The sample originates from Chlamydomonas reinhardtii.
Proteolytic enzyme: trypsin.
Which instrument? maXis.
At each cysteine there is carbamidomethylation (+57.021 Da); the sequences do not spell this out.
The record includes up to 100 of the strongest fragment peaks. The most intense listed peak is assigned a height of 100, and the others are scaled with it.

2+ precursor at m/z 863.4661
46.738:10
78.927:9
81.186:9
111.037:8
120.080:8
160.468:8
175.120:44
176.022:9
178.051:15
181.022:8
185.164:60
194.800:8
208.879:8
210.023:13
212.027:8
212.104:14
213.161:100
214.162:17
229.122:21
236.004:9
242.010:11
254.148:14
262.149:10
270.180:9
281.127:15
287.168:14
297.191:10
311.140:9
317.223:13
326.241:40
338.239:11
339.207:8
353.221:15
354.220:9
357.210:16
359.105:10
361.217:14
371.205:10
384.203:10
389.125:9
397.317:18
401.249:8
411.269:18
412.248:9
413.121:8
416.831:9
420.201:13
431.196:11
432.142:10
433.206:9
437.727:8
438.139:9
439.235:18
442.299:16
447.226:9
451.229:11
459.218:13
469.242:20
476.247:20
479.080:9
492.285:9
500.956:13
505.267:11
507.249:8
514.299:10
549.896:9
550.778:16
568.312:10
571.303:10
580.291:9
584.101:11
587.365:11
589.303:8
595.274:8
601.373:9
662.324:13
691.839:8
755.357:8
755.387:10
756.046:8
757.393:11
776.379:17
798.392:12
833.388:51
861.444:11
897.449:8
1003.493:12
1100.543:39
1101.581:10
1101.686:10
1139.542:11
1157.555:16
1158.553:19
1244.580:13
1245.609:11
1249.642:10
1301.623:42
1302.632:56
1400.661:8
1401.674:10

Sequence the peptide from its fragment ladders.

In neutral form, the 2+ precursor at m/z 863.4661 has a mass of 1724.918 Da.

The y ions, taken from the C-terminus, build up from water plus a proton (19.018):
y1 175.120: +156.102 = R
y2 262.149: +87.029 = S
y3 361.217: +99.068 = V
y4 476.247: +115.030 = D
y5 662.324: +186.077 = W
y6 776.379: +114.055 = N
y7 833.388: +57.009 = G
y9 1003.493: +170.105 = a gap, perhaps A + V, or G + L/I
y10 1100.543: +97.050 = P
y11 1157.555: +57.012 = G
y12 1244.580: +87.025 = S
Last y ion to MH+: 481.34 = residues left unassigned

In the b series, reading runs from the N-terminus and begins at a proton (1.007):
b2 213.161: +212.154 = a gap, perhaps L/I + V
b3 326.241: +113.080 = L/I

Joining the ladders at b 326.241 and y 1244.580: 156.11 = maybe R

Sequence with mass gaps: [gap 212.154]L[gap 156.11]SGP[gap 170.105]GNWDVSR. I and L are not distinguished.

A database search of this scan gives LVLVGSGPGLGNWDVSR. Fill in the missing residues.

The gap of 212.154 is LV, calculated 212.152.
The gap of 156.11 is VG, calculated 156.090.
The gap of 170.105 is GL, calculated 170.106.
The whole peptide comes to 1724.921 Da, against 1724.918 measured.

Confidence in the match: 99%
Assignments:
* 213.161 = b2
* 185.164 = a2
* 1302.632 = y13 13C
* 833.388 = y7
* 175.120 = y1
* 1301.623 = y13
* 326.241 = b3
* 1100.543 = y10
* 476.247 = y4
* 1158.553 = y11 13C
* 214.162 = b2 13C
* 776.379 = y6
* 550.778 = y10++
* 357.210 = internal-LVGS
* 1157.555 = y11
* 361.217 = y3
* 212.104 = internal-GPG
* 1244.580 = y12
* 459.218 = y4-NH3
* 662.324 = y5
* 1003.493 = y9
* 1139.542 = y11-H2O
* 757.393 = y15++
* 262.149 = y2
* 270.180 = internal-LVG
* 691.839 = y14-H2O++